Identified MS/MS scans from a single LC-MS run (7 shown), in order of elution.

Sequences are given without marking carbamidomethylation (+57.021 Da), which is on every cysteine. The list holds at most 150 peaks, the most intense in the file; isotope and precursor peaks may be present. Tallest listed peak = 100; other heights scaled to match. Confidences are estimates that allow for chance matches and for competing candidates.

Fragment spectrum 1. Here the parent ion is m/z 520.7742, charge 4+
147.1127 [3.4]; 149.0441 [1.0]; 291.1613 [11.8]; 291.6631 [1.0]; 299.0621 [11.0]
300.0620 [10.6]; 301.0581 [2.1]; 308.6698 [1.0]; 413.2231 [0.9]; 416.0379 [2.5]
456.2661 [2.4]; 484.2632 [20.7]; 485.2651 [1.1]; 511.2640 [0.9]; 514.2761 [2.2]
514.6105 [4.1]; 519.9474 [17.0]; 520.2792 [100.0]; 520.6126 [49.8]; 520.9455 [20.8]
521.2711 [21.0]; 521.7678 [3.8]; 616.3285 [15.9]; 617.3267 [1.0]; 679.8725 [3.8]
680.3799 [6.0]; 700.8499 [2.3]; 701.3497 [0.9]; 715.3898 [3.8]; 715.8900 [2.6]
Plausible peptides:
  QRGAAPVAEKAEQQPATEAK: probable
Mods: none | Residues whose order the peaks leave open: Q1-A4, A8-Q14, P15-A19
Fragment assignments:
y1: 147.1127
b6 2+: 291.1613
b6 2+ 13C: 291.6631
y6 2+: 308.6698
b4: 413.2231
a5: 456.2661
b5: 484.2632
b5 13C: 485.2651
y6: 616.3285
y6 13C: 617.3267
b7: 680.3799
y13 2+: 700.8499
y13 2+ 13C: 701.3497

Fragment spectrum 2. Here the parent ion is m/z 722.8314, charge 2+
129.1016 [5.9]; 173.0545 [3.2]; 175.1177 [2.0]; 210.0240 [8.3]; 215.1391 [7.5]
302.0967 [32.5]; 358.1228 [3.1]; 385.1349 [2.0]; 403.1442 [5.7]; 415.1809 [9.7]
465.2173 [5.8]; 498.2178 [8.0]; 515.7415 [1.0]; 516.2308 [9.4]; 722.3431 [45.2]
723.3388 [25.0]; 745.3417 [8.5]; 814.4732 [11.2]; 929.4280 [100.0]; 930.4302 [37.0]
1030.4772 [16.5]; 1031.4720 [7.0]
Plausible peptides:
  DGELTPSPDEQTR: confident
Mods: none | Residues whose order the peaks leave open: D1-G2, P6-S7, P8-T12
Fragment assignments:
b2: 173.0545
y1: 175.1177
internal LT: 215.1391
b3: 302.0967
b4: 415.1809
y8 2+: 465.2173
b5-H2O: 498.2178
y9 2+: 515.7415
b5: 516.2308
y6: 745.3417
y8: 929.4280
y8 13C: 930.4302
y9: 1030.4772
y9 13C: 1031.4720

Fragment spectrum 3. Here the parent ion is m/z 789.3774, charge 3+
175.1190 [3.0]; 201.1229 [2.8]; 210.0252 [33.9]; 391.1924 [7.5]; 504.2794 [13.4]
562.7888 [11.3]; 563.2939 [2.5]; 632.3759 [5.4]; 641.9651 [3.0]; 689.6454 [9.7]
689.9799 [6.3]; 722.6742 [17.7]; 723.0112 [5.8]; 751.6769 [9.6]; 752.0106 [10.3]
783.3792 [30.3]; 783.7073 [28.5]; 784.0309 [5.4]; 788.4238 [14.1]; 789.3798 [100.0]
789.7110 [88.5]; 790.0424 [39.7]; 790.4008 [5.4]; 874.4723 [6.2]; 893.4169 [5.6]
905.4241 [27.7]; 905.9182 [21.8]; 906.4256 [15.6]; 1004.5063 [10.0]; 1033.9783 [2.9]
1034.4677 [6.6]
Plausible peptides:
  LSVSGHTDSVGSDSYNQKLSER: probable
Mods: none | Residues whose order the peaks leave open: L1-S2, S4-H6, T7-D13, S14-Y15, N16-Q17, S20-E21
Fragment assignments:
y1: 175.1190
b2: 201.1229
y3: 391.1924
y4: 504.2794
y9 2+: 562.7888
y9 2+ 13C: 563.2939
y5: 632.3759
y20 3+: 722.6742
y20 3+ 13C: 723.0112
p-H2O 3+: 783.3792
p-H2O 3+ 13C: 783.7073
p 3+: 789.3798
p 3+ 13C: 789.7110
p 3+ 13C2: 790.0424
y7: 874.4723
y16 2+: 893.4169
y19 2+: 1033.9783

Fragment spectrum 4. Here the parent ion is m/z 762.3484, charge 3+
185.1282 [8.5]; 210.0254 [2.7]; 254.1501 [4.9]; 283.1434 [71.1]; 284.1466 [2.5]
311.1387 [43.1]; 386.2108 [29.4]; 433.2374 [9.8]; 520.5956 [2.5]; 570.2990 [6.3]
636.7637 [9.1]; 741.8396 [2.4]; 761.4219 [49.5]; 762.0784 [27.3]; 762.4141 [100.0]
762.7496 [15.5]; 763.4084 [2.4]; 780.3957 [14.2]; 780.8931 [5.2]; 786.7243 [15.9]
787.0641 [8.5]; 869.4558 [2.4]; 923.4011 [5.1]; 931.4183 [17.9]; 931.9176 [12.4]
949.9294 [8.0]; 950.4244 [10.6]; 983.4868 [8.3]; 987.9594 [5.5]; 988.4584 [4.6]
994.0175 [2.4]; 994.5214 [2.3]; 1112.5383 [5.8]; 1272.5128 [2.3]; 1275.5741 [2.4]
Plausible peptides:
  FYISQEQNYENGELHGTQK: probable
Mods: none | Residues whose order the peaks leave open: F1-Y2, S4-N8, G12-L14, G16-K19
Fragment assignments:
a2: 283.1434
a2 13C: 284.1466
b2: 311.1387
y4: 433.2374
y5: 570.2990
y8: 869.4558
y16 2+: 931.4183
y16 2+ 13C: 931.9176
y9: 983.4868
y17 2+: 987.9594
y17 2+ 13C: 988.4584
y10: 1112.5383
y11: 1275.5741

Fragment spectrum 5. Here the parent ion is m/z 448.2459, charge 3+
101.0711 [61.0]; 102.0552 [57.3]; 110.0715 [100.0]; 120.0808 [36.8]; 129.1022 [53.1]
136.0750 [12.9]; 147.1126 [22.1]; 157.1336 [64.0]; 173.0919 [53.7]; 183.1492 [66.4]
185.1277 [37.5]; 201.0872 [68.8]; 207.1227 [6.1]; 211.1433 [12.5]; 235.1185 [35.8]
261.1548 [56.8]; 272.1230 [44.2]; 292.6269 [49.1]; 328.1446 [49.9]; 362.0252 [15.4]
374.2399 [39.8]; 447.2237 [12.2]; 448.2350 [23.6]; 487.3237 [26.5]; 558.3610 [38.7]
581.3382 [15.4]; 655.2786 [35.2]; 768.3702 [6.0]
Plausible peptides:
  AEAIEAAEALLNK: confident
Mods: none | Residues whose order the peaks leave open: A1-E2, I4-E8
Fragment assignments:
imm E: 102.0552
y1-H2O: 129.1022
y1: 147.1126
a2: 173.0919
b2: 201.0872
y2: 261.1548
b3: 272.1230
y3: 374.2399
y4: 487.3237
y5: 558.3610

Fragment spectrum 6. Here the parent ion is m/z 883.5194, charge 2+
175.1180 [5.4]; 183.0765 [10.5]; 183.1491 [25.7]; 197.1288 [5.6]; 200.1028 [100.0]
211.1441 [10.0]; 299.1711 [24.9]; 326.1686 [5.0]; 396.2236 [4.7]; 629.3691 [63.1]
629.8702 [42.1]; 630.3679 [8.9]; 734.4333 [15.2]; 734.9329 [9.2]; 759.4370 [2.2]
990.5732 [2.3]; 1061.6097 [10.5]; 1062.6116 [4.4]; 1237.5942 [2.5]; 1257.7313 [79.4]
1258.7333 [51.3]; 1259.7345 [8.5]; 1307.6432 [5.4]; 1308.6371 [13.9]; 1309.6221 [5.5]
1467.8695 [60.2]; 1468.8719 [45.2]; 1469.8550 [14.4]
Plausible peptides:
  AQVPIPVAAFLLNEKR: probable
Mods: none | Residues whose order the peaks leave open: A1-Q2, P6-V7, A9-K15
Fragment assignments:
y1: 175.1180
b2-NH3: 183.0765
internal PI-CO: 183.1491
internal VP: 197.1288
b2: 200.1028
internal PI: 211.1441
b3: 299.1711
b4: 396.2236
y11 2+: 629.3691
y11 2+ 13C: 629.8702
y11 2+ 13C2: 630.3679
y13 2+: 734.4333
y13 2+ 13C: 734.9329
b8-NH3: 759.4370
y8: 990.5732
y9: 1061.6097
y9 13C: 1062.6116
y11: 1257.7313
y11 13C: 1258.7333
y11 13C2: 1259.7345
y13: 1467.8695
y13 13C: 1468.8719

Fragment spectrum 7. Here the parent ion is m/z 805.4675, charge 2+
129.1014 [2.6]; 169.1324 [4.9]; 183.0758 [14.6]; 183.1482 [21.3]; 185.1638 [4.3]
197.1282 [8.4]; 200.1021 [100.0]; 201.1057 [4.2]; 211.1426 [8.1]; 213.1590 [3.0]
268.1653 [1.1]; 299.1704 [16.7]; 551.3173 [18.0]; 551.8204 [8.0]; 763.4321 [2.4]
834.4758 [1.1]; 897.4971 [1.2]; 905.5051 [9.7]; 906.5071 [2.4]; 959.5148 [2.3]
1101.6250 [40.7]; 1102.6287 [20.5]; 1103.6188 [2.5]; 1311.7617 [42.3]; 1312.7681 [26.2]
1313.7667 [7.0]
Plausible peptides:
  AQVPIPVAAFLLNEK: probable
Mods: none | Residues whose order the peaks leave open: A1-Q2, P4-I5, P6-V7, F10-K15
Fragment assignments:
y1-H2O: 129.1014
internal VP-CO: 169.1324
b2-NH3: 183.0758
internal PI-CO: 183.1482
internal VP: 197.1282
b2: 200.1021
b2 13C: 201.1057
internal PI: 211.1426
internal PVA: 268.1653
b3: 299.1704
y10 2+: 551.3173
y10 2+ 13C: 551.8204
y6: 763.4321
y7: 834.4758
y8: 905.5051
y8 13C: 906.5071
y10: 1101.6250
y10 13C: 1102.6287
y12: 1311.7617
y12 13C: 1312.7681
y12 13C2: 1313.7667

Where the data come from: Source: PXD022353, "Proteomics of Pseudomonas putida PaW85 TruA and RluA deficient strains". This sample is of Pseudomonas putida KT2440 origin. Sample conditions: strain: PaW85 (KT2440 isogenic); material: whole cells; genotype: wild type; medium: M9 glucose + casamino acids; time: mid-log phase. Protein cleavage by trypsin. Analysis was carried out on LTQ Orbitrap XL.